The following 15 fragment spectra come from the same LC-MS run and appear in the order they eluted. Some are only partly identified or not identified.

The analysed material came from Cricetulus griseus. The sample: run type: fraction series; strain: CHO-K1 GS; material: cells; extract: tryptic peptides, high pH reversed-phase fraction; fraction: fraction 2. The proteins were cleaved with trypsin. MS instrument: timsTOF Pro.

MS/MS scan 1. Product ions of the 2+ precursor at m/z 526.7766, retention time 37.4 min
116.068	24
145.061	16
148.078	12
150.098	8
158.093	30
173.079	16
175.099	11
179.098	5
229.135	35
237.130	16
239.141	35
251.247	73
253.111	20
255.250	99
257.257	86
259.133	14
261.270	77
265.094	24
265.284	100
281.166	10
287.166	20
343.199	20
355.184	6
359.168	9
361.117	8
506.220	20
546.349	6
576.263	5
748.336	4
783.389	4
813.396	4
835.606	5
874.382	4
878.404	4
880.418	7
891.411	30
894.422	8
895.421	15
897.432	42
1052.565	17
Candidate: (tmtpro)-LEC(cam)GGGR
Conf.: toss-up, 50%
Peak labels:
116.068	24 "none"
145.061	16 "none"
148.078	12 "none"
150.098	8 "none"
158.093	30 "y1-NH3"
173.079	16 "none"
175.099	11 "none"
179.098	5 "none"
229.135	35 "none"
237.130	16 "none"
239.141	35 "none"
251.247	73 "none"
253.111	20 "none"
255.250	99 "none"
257.257	86 "none"
259.133	14 "none"
261.270	77 "none"
265.094	24 "none"
265.284	100 "none"
281.166	10 "none"
287.166	20 "none"
343.199	20 "none"
355.184	6 "none"
359.168	9 "none"
361.117	8 "none"
506.220	20 "y5"
546.349	6 "none"
576.263	5 "none"
748.336	4 "none"
783.389	4 "none"
813.396	4 "none"
835.606	5 "none"
874.382	4 "none"
878.404	4 "none"
880.418	7 "none"
891.411	30 "none"
894.422	8 "none"
895.421	15 "none"
897.432	42 "none"
1052.565	17 "none"

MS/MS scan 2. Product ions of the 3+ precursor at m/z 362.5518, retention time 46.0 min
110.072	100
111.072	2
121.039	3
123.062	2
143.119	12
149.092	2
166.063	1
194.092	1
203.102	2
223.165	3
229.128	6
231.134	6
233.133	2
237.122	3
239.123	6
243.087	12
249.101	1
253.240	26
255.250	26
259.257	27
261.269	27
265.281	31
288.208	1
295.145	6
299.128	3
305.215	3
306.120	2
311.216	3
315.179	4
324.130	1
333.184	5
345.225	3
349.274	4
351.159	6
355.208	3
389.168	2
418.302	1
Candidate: unidentified

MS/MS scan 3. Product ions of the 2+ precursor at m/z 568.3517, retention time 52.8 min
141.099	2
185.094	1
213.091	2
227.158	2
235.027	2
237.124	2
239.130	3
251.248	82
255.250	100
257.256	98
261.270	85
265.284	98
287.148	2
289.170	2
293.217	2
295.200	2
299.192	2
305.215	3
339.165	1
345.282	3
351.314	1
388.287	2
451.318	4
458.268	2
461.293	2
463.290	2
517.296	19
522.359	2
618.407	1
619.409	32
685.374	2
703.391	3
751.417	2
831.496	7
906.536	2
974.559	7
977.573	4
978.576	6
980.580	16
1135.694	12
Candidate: not identified

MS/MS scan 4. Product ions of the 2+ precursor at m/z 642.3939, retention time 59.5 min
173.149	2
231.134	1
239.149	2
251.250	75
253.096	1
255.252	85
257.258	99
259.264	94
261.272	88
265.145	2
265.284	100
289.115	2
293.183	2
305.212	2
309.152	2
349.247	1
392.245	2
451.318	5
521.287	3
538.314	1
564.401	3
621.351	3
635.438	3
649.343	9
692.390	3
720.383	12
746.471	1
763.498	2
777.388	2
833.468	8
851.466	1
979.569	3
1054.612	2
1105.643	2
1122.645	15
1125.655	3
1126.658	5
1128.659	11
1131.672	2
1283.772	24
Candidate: unidentified

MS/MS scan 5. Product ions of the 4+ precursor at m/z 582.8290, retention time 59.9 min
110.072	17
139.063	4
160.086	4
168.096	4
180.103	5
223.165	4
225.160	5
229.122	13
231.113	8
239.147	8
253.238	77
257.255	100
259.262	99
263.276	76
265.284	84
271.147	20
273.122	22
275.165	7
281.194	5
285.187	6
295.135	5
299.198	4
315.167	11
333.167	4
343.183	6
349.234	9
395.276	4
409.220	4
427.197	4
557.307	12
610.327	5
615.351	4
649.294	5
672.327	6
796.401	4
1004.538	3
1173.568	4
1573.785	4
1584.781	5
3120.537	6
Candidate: (tmtpro)-QEK(tmtpro)DK(tmtpro)DDLGPDR
Conf.: likely, 80%
Peak labels:
110.072	17 "none"
139.063	4 "none"
160.086	4 "none"
168.096	4 "none"
180.103	5 "none"
223.165	4 "none"
225.160	5 "none"
229.122	13 "none"
231.113	8 "none"
239.147	8 "none"
253.238	77 "none"
257.255	100 "none"
259.262	99 "none"
263.276	76 "none"
265.284	84 "none"
271.147	20 "none"
273.122	22 "y2-NH3"
275.165	7 "none"
281.194	5 "none"
285.187	6 "none"
295.135	5 "none"
299.198	4 "none"
315.167	11 "none"
333.167	4 "none"
343.183	6 "none"
349.234	9 "none"
395.276	4 "none"
409.220	4 "none"
427.197	4 "y4-NH3"
557.307	12 "y5"
610.327	5 "y8++"
615.351	4 "none"
649.294	5 "none"
672.327	6 "y6"
796.401	4 "none"
1004.538	3 "none"
1173.568	4 "none"
1573.785	4 "none"
1584.781	5 "none"
3120.537	6 "none"

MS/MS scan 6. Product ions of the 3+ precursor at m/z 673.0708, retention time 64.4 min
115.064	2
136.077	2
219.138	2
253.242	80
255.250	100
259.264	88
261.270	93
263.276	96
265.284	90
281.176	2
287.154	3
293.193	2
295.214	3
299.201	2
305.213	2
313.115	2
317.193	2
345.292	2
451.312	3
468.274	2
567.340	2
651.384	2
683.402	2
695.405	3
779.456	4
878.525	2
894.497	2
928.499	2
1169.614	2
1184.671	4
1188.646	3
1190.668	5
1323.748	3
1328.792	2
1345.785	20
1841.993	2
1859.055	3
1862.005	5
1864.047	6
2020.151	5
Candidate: unknown

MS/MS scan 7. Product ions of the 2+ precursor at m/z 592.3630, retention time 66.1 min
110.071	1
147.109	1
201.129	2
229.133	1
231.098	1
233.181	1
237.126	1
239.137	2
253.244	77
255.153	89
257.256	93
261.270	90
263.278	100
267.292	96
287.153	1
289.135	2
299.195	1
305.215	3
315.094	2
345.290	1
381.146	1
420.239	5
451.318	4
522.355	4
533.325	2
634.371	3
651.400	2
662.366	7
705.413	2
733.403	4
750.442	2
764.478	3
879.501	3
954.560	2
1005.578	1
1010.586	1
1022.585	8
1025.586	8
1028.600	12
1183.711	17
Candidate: unknown

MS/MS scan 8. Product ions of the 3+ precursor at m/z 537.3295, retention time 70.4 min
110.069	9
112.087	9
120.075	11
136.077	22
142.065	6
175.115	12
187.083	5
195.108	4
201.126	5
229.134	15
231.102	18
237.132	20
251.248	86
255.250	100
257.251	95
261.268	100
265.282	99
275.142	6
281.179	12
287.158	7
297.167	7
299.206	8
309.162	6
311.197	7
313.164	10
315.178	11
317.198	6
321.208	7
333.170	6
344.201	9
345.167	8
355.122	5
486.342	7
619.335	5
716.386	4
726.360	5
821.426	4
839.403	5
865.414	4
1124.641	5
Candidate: (tmtpro)-EK(tmtpro)EEVVLR
Conf.: long shot, 30%
Peak labels:
110.069	9 "none"
112.087	9 "immonium R-NH3"
120.075	11 "none"
136.077	22 "none"
142.065	6 "none"
175.115	12 "none"
187.083	5 "none"
195.108	4 "none"
201.126	5 "none"
229.134	15 "none"
231.102	18 "none"
237.132	20 "none"
251.248	86 "none"
255.250	100 "none"
257.251	95 "none"
261.268	100 "none"
265.282	99 "none"
275.142	6 "none"
281.179	12 "none"
287.158	7 "none"
297.167	7 "none"
299.206	8 "none"
309.162	6 "none"
311.197	7 "none"
313.164	10 "none"
315.178	11 "none"
317.198	6 "none"
321.208	7 "none"
333.170	6 "none"
344.201	9 "none"
345.167	8 "none"
355.122	5 "none"
486.342	7 "y4"
619.335	5 "none"
716.386	4 "none"
726.360	5 "none"
821.426	4 "none"
839.403	5 "none"
865.414	4 "none"
1124.641	5 "b4"

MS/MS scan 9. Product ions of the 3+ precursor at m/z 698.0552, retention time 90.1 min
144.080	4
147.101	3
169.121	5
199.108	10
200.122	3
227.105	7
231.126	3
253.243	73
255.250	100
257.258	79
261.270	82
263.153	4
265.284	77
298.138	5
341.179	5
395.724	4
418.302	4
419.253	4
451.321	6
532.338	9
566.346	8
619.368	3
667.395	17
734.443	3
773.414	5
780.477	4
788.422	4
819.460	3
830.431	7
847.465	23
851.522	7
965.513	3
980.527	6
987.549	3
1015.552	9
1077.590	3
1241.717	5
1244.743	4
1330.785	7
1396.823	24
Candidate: no confident match

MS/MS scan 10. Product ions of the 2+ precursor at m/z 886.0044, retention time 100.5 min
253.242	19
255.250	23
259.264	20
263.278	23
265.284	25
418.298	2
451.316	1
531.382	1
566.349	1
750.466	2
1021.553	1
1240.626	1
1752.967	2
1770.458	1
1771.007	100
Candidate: no peptide assigned

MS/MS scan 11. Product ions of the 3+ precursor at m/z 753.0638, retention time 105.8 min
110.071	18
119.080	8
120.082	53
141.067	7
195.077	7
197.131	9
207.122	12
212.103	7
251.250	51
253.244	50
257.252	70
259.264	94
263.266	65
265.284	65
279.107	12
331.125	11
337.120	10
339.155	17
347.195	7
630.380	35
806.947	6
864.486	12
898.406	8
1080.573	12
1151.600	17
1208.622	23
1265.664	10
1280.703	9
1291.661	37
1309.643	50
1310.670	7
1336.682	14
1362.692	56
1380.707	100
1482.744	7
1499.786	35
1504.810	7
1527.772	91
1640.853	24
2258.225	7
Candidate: unidentified

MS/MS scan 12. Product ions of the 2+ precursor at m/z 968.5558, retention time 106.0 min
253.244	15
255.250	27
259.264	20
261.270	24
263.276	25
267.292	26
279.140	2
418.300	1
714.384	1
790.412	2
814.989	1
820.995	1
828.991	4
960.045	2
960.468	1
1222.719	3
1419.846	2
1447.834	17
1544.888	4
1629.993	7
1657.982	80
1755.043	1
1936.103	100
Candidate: none found

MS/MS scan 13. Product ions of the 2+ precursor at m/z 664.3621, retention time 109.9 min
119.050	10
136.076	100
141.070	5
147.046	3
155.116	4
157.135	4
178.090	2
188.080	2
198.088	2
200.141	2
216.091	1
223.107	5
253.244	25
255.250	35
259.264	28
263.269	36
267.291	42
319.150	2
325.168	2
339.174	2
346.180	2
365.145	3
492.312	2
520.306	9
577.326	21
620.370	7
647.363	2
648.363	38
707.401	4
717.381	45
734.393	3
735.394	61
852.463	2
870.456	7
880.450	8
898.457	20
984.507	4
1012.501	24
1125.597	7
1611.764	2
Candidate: unassigned

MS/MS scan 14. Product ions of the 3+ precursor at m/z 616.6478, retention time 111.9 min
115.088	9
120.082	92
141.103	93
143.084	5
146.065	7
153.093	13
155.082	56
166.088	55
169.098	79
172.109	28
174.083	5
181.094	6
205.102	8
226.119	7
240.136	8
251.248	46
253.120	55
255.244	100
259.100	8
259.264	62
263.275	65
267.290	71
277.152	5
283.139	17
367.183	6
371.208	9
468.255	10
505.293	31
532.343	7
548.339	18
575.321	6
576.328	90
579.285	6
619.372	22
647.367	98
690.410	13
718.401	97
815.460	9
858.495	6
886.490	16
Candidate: (tmtpro)-AEAAAPGPC(cam)MGTPGTR
Conf.: long shot, 25%
Peak labels:
115.088	9 "none"
120.082	92 "none"
141.103	93 "none"
143.084	5 "none"
146.065	7 "none"
153.093	13 "none"
155.082	56 "none"
166.088	55 "none"
169.098	79 "none"
172.109	28 "none"
174.083	5 "none"
181.094	6 "none"
205.102	8 "none"
226.119	7 "APG internal"
240.136	8 "AAP internal"
251.248	46 "none"
253.120	55 "none"
255.244	100 "none"
259.100	8 "none"
259.264	62 "none"
263.275	65 "none"
267.290	71 "none"
277.152	5 "none"
283.139	17 "none"
367.183	6 "none"
371.208	9 "none"
468.255	10 "none"
505.293	31 "b2"
532.343	7 "none"
548.339	18 "a3"
575.321	6 "none"
576.328	90 "b3"
579.285	6 "none"
619.372	22 "a4"
647.367	98 "b4"
690.410	13 "a5"
718.401	97 "b5"
815.460	9 "b6"
858.495	6 "none"
886.490	16 "none"

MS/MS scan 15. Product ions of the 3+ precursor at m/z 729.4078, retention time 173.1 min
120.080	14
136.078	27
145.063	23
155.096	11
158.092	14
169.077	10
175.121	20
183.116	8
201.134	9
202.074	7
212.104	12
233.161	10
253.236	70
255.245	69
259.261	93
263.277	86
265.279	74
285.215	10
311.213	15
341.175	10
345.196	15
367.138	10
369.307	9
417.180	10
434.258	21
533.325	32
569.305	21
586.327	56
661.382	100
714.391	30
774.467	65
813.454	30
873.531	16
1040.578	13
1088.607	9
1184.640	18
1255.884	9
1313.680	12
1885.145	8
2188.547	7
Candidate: unidentified